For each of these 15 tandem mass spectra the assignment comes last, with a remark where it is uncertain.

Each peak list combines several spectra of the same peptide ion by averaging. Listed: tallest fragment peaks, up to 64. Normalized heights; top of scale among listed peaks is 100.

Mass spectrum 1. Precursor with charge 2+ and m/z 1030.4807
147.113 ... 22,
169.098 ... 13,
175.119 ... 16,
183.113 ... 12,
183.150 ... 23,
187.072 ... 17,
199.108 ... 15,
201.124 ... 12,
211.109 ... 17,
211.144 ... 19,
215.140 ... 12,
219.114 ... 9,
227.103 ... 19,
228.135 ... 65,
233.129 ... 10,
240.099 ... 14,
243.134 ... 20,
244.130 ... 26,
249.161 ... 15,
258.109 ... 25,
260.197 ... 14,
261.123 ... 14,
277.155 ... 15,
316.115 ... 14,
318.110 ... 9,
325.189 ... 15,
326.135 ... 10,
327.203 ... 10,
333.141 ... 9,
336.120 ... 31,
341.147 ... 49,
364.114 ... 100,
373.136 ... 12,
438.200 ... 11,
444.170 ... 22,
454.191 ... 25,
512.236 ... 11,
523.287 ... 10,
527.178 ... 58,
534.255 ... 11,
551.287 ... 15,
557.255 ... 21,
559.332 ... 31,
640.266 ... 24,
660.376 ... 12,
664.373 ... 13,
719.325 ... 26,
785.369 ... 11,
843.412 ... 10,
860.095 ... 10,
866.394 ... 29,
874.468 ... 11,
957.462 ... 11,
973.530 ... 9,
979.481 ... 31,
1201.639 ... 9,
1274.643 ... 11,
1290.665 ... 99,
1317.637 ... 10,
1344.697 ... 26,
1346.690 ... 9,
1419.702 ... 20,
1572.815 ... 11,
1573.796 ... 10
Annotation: y1 at 175.12, b3-H2O at 318.11, b3 at 336.12, y6 at 719.33, y7 at 866.39, y8 at 979.48, y11 at 1290.67, y12 at 1419.70
Match: DGYY(no)LEPTILFGQNNMR
Match probability: 0.99

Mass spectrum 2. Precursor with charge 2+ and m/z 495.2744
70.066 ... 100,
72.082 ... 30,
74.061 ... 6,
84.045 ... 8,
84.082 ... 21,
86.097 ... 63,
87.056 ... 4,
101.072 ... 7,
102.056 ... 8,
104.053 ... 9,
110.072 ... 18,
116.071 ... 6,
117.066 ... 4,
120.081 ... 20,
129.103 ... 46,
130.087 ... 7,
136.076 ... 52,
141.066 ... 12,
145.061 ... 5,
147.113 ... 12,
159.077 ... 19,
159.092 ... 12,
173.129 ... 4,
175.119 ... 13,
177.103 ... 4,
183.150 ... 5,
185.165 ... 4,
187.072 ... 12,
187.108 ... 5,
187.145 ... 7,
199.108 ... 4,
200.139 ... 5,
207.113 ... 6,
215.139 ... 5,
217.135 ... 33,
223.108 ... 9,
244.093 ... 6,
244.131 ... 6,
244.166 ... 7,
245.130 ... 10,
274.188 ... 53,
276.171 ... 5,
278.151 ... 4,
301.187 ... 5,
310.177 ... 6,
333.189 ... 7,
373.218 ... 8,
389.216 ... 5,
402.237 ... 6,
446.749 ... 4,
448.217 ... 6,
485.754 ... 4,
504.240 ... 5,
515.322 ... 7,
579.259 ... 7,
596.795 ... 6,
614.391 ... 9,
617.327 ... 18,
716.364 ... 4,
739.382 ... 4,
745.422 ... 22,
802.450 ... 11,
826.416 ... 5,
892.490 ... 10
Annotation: P immonium at 70.07, V immonium at 72.08, K-NH3 immonium at 84.08, L/I immonium at 86.10, F immonium at 120.08, y1 at 175.12, a2 at 217.14, b2 at 245.13, y2 at 274.19, int FK at 276.17, y3 at 389.22, y7^2+ at 446.75, y4 at 504.24, y5 at 617.33, b6 at 716.36, y6 at 745.42, y7 at 892.49
Match: PFKLDDVR
Match probability: 0.99

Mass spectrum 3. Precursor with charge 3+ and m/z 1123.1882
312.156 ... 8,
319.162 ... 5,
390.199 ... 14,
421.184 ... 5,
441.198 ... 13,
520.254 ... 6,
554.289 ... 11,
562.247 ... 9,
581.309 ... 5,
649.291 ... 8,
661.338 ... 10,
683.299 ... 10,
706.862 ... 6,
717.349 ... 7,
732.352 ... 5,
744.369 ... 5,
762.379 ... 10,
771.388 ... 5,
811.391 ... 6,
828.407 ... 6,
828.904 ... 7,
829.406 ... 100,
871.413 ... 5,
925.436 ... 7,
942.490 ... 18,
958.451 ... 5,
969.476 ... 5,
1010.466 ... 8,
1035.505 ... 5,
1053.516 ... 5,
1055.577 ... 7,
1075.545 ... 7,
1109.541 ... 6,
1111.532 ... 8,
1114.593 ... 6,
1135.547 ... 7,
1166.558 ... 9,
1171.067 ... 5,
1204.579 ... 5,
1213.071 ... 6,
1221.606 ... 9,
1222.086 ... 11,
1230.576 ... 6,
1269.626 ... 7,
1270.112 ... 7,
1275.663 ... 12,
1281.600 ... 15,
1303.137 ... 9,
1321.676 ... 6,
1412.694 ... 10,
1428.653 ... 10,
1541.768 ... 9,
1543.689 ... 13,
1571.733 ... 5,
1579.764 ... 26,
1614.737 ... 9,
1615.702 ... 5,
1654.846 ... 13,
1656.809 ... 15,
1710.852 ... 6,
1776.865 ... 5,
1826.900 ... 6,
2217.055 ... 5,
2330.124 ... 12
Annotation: y5 at 581.31, y6 at 744.37, y16-NH3^2+ at 1010.47, y21-H2O^2+ at 1221.61, y21-NH3^2+ at 1222.09, y21^2+ at 1230.58, y25-H2O^2+ at 1428.65, y28-NH3^2+ at 1543.69
Match: YTN(deam)GGLTVTPGIGVQWNSENQNEYYYGVSR
Match probability: 0.15
Runners-up: YTNGGLTVTPGIGVQ(deam)WNSENQNEYYYGVSR - 0.15; YTNGGLTVTPGIGVQWNSENQNEYYYGVSR(cit) - 0.10; DTARRSNGDGVGGSISYEYEGFGIVGAYGAADR - 0.10; another sequence or form - 0.50

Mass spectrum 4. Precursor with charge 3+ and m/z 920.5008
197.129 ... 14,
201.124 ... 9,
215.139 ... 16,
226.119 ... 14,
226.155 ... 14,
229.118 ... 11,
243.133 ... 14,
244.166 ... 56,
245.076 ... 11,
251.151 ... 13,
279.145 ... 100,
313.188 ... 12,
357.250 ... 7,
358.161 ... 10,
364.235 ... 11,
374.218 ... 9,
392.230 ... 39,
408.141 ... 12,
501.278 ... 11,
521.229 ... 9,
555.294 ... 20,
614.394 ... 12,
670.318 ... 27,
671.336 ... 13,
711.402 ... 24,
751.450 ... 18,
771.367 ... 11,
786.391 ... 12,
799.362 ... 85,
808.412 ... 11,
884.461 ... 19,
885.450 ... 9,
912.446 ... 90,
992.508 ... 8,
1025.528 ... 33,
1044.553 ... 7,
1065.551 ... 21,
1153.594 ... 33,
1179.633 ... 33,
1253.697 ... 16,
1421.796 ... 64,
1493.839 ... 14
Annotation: int PAG at 226.12, y2-H2O at 226.16, y2 at 244.17, b2 at 251.15, int QLA at 313.19, y3 at 357.25, int DEI at 358.16, b3 at 364.24, y6 at 614.39, y14^2+ at 711.40, y7 at 751.45, y12 at 1253.70, y14 at 1421.80
Match: HLIY(no)DEILQLAPAGAFNLHGSLLPK
Match probability: 0.90

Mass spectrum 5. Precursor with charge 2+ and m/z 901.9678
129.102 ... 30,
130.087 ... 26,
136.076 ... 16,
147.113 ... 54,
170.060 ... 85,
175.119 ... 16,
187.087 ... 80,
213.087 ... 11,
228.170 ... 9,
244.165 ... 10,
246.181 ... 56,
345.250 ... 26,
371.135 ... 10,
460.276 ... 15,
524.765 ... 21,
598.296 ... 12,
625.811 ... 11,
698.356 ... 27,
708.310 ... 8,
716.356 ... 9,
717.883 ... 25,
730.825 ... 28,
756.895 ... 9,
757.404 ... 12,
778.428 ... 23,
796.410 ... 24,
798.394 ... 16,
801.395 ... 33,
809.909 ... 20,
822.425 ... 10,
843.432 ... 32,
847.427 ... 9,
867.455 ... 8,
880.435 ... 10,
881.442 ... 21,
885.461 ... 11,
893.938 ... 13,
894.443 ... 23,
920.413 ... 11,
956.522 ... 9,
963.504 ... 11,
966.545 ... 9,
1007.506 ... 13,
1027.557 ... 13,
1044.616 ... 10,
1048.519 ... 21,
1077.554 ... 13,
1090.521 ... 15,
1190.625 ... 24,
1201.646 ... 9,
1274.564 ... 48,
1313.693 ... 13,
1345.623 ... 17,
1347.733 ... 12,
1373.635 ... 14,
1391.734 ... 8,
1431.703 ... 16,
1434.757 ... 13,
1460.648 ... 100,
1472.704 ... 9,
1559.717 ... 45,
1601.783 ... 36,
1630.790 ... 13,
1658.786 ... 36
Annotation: Y immonium at 136.08, y1 at 175.12, b2 at 213.09, y8 at 843.43, b8 at 847.43, y9 at 956.52, y10 at 1027.56, y11 at 1190.63
Match: DPSLSLYAIPDGDVKGR
Match probability: 0.90

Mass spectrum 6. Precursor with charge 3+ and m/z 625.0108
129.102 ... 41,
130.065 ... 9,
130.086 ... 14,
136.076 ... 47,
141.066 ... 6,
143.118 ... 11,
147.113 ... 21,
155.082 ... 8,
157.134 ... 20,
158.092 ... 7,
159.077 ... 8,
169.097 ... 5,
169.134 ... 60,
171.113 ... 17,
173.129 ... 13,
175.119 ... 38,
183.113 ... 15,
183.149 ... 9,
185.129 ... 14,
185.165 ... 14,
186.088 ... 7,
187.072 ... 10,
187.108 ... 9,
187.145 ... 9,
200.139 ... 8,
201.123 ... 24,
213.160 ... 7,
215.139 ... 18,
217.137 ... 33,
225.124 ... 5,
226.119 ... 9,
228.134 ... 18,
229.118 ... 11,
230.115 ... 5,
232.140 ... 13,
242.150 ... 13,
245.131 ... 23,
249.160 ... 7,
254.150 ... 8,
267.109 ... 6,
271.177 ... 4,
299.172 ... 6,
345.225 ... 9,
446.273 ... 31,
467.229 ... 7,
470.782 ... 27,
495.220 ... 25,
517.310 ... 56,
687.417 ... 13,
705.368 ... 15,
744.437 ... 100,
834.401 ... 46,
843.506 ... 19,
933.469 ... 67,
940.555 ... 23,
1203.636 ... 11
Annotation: K(ac) immonium at 143.12, y1-NH3 at 158.09, int LG at 171.11, y1 at 175.12, int TL-CO at 187.15, int GK(ac)-CO at 200.14, a2 at 201.12, int TL at 215.14, int GK(ac) at 228.13, b2 at 229.12, y2 at 232.14, int K(ac)A at 242.15, int PVG at 254.15, int EH at 267.11, int GK(ac)A at 299.17, y3 at 345.23, y4 at 446.27, a4 at 467.23, y9^2+ at 470.78, b4 at 495.22, y5 at 517.31, y6 at 687.42, y7 at 744.44, b7 at 834.40, y8 at 843.51, b8 at 933.47, y9 at 940.56
Match: DLEHPIEVPVGK(ac)ATLGR
Match probability: 0.99

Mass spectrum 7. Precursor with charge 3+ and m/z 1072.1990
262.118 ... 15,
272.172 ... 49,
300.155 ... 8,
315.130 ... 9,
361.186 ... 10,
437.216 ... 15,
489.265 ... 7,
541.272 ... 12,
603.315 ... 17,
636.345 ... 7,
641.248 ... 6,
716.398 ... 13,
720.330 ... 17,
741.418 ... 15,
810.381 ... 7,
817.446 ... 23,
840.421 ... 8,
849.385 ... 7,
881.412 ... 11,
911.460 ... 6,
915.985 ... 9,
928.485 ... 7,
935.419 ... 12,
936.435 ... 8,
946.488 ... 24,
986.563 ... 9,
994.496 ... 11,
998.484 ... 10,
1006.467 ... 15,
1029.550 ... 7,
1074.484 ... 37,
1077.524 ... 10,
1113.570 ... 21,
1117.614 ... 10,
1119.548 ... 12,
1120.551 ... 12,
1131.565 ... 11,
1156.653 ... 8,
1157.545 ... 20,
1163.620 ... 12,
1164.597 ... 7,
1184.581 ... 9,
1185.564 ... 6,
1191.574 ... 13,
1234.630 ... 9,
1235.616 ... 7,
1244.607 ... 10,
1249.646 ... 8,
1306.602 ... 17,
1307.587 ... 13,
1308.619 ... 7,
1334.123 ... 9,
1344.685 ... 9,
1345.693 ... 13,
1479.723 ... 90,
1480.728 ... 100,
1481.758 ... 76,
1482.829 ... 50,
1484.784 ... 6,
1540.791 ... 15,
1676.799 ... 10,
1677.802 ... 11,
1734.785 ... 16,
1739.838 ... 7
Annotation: y4 at 489.27, y5 at 603.32, y6 at 716.40, y7 at 817.45, y8-H2O at 928.49, y8 at 946.49, y9 at 1077.52, y10 at 1191.57, y11 at 1306.60, y11 isotope at 1307.59, y15 at 1734.79
Match: ILAVSSLVFSSASFAADLEDNMETLNDNLK
Match probability: 0.90

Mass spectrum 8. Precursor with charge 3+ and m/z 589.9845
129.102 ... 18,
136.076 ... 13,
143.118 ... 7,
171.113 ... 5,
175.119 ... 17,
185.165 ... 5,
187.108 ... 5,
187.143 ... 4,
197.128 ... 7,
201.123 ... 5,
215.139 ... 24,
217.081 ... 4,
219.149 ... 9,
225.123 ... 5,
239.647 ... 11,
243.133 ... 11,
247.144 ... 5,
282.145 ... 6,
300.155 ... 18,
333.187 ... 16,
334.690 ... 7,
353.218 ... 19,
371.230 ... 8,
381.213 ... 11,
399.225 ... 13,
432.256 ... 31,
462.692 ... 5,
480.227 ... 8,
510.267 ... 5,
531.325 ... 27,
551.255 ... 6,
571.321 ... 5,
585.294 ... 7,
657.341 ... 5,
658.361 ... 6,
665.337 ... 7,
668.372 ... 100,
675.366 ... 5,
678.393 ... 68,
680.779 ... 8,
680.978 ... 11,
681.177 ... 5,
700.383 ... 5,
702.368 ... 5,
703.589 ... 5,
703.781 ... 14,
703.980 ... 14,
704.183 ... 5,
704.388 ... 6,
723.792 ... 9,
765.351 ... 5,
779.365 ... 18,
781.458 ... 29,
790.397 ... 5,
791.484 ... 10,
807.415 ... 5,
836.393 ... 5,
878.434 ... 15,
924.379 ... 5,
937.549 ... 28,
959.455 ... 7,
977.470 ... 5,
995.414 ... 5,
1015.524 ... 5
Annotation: y1 at 175.12, y3 at 333.19, y4 at 432.26, b5-H2O at 510.27, y5 at 531.33, b6-H2O at 657.34, y6 at 678.39, y7 at 791.48, b9-H2O at 959.46, b9 at 977.47
Match: Q(deam)KQAAFSNTIFVVGTR
Match probability: 0.55
Runners-up: QKQAAFSDTIFVVGTR - 0.25; QKQ(deam)AAFSNTIFVVGTR - 0.10; another sequence or form - 0.10

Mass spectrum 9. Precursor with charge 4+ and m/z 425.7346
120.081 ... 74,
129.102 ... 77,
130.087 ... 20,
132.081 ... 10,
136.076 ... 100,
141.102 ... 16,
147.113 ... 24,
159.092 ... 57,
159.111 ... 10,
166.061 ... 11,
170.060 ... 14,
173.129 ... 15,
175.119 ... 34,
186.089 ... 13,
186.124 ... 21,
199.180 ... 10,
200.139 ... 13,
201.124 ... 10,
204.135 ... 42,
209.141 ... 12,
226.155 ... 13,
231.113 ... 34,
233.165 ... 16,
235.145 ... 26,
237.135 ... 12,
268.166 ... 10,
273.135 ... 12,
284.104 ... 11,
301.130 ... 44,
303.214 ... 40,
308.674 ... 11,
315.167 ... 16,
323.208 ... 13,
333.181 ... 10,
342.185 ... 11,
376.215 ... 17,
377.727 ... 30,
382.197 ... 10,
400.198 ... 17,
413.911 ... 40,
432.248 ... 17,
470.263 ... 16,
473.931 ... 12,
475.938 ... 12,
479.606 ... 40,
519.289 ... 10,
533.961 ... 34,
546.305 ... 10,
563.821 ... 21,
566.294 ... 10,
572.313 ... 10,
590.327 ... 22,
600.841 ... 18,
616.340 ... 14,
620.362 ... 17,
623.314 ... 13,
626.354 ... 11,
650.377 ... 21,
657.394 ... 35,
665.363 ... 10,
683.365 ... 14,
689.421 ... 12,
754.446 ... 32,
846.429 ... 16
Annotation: F immonium at 120.08, y1-H2O at 129.10, y1-NH3 at 130.09, Y immonium at 136.08, y1 at 147.11, y2-H2O at 186.12, y2 at 204.14, a2 at 235.15, y3-H2O at 315.17, int PPK at 323.21, y3 at 333.18, y7^2+ at 377.73, b3 at 400.20, y4 at 432.25, y6 at 657.39, y7 at 754.45
Match: VYHVK(cm)FNPPKVEGK
Match probability: 0.99

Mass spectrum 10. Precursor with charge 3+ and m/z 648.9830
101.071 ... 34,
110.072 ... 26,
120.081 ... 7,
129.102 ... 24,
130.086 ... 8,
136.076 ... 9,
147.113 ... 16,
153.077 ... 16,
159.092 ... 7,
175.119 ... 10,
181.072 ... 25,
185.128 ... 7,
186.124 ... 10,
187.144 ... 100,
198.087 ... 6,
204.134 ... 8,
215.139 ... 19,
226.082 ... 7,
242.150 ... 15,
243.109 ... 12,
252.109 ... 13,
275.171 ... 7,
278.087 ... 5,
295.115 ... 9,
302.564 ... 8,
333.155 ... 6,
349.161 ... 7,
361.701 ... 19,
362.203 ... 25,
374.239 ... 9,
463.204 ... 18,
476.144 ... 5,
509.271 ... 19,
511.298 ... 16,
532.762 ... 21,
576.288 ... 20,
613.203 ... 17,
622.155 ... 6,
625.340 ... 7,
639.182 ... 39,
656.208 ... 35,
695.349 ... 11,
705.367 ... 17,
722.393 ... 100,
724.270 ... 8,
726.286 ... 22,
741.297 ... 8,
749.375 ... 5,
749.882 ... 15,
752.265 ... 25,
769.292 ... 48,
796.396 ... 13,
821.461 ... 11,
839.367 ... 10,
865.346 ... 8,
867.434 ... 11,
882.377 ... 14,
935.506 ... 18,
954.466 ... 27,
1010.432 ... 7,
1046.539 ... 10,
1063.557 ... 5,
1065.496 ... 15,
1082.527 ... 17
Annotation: Q immonium at 101.07, H immonium at 110.07, y1-H2O at 129.10, y1-NH3 at 130.09, y1 at 147.11, a1 at 153.08, b1 at 181.07, int LQ at 242.15, int QN at 243.11, int NH at 252.11, b2-NH3 at 278.09, b2 at 295.12, int PNH at 349.16, y6^2+ at 361.70, y3 at 374.24, int PNHN at 463.20, int NMDD at 476.14, y4 at 511.30, int PNHNI at 576.29, y5 at 625.34, b5-NH3 at 639.18, b5 at 656.21, y6-NH3 at 705.37, y6 at 722.39, a6 at 741.30, b6-NH3 at 752.27, b6 at 769.29, y7 at 821.46, b7-NH3 at 865.35, b7 at 882.38, y8 at 935.51, b8 at 1010.43, y9-NH3 at 1046.54, y9 at 1063.56
Match: (carb)-HNMDDILQNVPNHNIK
Match probability: 0.99

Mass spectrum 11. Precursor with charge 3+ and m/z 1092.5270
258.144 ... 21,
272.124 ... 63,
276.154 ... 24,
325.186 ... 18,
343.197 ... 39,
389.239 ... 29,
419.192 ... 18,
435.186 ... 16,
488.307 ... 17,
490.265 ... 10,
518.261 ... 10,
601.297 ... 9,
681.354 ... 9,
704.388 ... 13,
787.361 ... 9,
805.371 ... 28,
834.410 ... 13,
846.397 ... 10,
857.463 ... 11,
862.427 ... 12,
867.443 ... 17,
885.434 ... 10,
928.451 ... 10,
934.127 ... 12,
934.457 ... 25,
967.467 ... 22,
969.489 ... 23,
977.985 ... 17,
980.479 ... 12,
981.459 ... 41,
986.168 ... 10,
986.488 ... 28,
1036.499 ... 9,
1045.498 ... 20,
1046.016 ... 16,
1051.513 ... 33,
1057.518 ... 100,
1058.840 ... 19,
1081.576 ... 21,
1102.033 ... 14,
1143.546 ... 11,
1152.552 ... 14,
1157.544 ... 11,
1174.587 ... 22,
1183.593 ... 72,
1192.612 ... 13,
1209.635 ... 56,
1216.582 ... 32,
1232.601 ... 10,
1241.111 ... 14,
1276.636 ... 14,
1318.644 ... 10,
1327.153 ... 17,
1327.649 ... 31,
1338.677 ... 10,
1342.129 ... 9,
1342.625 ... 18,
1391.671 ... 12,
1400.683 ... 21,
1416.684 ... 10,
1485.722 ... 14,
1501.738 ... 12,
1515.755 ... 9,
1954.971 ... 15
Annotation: y2-H2O at 258.14, b3 at 272.12, y2 at 276.15, int QLT-H2O at 325.19, int QLT at 343.20, y3 at 389.24, int DGVF at 419.19, int FTAD at 435.19, y4 at 488.31, a5 at 490.27, b5 at 518.26, b6-H2O at 601.30, y6 at 704.39, b8-H2O at 787.36, b8 at 805.37, y7 at 867.44, y9 at 1081.58, y19-NH3^2+ at 1143.55, y10-NH3 at 1192.61, y10 at 1209.64, b12 at 1216.58, y11 at 1338.68, b15 at 1485.72, y12 at 1501.74
Match: VDGVFTADPAKDPTATM(cam)YEQLTYSEVLEK
Match probability: 0.98

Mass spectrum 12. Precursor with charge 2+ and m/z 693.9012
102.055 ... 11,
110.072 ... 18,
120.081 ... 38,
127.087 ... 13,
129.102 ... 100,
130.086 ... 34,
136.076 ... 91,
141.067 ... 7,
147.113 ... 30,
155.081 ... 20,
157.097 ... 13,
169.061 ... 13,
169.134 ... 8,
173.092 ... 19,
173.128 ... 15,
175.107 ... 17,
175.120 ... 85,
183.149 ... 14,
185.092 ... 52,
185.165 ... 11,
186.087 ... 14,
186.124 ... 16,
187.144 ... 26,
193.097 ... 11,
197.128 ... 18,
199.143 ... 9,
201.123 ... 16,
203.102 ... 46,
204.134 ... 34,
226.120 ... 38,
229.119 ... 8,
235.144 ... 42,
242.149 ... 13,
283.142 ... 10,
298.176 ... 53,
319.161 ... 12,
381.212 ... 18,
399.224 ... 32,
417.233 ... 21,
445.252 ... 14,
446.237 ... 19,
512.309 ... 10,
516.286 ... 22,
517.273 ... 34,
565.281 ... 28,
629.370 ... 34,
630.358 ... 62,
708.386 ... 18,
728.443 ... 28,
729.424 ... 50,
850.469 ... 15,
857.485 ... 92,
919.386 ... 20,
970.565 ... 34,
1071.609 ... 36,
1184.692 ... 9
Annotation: a2 at 175.11, y1 at 175.12, b2-H2O at 185.09, b2 at 203.10, int LQ at 242.15, b3-H2O at 298.18, b4-H2O at 399.22, b4 at 417.23, y4 at 446.24, b5-H2O at 512.31, y5 at 517.27, y6 at 630.36, y7 at 729.42, y8 at 857.49, y9 at 970.57, y10 at 1071.61, y11 at 1184.69
Match: TTLTLQVIAAAQ(deam)R
Match probability: 0.90
Runners-up: TTLTLQ(deam)VIAAAQR - 0.10
Too few site-determining ions to place the modification firmly.

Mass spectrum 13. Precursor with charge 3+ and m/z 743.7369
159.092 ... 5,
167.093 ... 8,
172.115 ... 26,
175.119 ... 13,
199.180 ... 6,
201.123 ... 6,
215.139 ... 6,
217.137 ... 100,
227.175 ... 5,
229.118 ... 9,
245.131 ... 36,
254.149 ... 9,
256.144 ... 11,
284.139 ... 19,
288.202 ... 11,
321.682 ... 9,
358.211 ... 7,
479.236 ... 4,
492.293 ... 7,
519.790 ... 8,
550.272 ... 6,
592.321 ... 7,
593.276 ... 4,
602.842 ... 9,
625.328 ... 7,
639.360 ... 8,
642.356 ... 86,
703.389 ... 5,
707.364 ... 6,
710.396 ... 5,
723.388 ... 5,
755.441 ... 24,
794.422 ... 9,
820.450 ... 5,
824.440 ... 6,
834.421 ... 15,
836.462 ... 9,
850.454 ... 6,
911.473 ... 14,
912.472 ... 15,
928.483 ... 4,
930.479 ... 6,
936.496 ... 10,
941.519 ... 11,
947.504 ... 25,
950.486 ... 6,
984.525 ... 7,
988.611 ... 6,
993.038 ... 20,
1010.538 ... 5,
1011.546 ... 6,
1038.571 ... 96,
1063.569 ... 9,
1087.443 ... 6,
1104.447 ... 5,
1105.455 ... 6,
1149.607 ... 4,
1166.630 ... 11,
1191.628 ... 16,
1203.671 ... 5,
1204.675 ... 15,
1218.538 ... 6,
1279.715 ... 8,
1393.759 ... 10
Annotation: W immonium at 159.09, y1 at 175.12, int II-CO at 199.18, a2 at 217.14, int II at 227.18, b2 at 245.13, int PW-CO at 256.14, int PW at 284.14, y2 at 288.20, y5^2+ at 321.68, b3 at 358.21, int GNIH(cam) at 479.24, y8^2+ at 519.79, int H(cam)NLQ at 550.27, y6 at 755.44, b13^2+ at 794.42, y15^2+ at 936.50, y7 at 941.52, b8 at 950.49, y16-NH3^2+ at 984.53, y16^2+ at 993.04, y8 at 1038.57, b9 at 1063.57, y9-NH3 at 1149.61, y9 at 1166.63, b10 at 1191.63, y10 at 1279.72, y11 at 1393.76
Match: MIIGNIH(cam)NLQPWLPQELR
Match probability: 0.99

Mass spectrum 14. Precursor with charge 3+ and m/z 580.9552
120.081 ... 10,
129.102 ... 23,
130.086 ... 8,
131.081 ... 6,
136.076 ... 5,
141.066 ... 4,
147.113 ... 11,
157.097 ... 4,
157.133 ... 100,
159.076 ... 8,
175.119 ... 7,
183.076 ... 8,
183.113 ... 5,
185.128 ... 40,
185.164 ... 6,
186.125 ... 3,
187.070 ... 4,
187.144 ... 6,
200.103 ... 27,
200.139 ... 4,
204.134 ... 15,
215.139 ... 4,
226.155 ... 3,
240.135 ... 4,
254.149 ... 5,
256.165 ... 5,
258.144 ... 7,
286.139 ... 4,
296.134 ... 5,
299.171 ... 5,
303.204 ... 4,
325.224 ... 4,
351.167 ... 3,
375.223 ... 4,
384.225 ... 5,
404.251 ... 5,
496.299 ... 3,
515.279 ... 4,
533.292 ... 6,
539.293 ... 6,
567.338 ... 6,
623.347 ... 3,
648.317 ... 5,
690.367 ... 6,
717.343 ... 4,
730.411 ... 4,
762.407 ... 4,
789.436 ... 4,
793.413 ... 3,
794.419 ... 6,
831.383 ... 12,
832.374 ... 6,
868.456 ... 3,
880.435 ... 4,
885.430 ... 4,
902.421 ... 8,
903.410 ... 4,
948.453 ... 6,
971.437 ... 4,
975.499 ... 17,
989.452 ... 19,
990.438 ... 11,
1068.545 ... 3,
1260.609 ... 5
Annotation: y1 at 175.12, y4-NH3^2+ at 240.14, y4 at 496.30, y5 at 567.34, y8 at 868.46, y10 at 1068.55
Match: SGEQTAVAQ(deam)DSVAAHLR
Match probability: 0.80
Runners-up: SGEQ(deam)TAVAQDSVAAHLR - 0.10
Too few site-determining ions to place the modification firmly.

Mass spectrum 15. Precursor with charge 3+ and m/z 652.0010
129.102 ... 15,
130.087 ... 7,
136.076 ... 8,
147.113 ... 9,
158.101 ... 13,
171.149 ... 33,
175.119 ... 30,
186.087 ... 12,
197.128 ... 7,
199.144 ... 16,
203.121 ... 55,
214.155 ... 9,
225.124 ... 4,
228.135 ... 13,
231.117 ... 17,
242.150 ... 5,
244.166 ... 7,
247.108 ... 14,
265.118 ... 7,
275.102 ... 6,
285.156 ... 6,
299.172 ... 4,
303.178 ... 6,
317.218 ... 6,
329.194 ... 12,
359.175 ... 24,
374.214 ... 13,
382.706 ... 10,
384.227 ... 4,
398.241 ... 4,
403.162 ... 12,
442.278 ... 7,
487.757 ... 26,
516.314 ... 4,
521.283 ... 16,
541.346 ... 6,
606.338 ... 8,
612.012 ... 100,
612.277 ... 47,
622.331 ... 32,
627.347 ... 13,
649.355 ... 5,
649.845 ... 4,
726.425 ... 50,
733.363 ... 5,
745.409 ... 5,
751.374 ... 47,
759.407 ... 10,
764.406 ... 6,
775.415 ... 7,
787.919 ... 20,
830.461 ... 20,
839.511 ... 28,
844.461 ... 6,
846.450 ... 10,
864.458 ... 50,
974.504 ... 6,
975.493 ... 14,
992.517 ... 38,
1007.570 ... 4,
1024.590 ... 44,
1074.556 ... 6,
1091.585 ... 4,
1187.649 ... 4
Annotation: y1 at 175.12, b2 at 247.11, y2 at 303.18, y3 at 374.21, y8-H2O^2+ at 487.76, y4 at 521.28, y5 at 622.33, y6-H2O at 733.36, y6 at 751.37, y7-H2O at 846.45, y7 at 864.46, y8-H2O at 974.50, y8-NH3 at 975.49, y8 at 992.52, y9-NH3 at 1074.56, y9 at 1091.59
Match: VM(ox)EALRM(ox)VQLETFAQR
Match probability: 0.99

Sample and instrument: Origin (species): Escherichia coli. Fragmentation was carried out by HCD.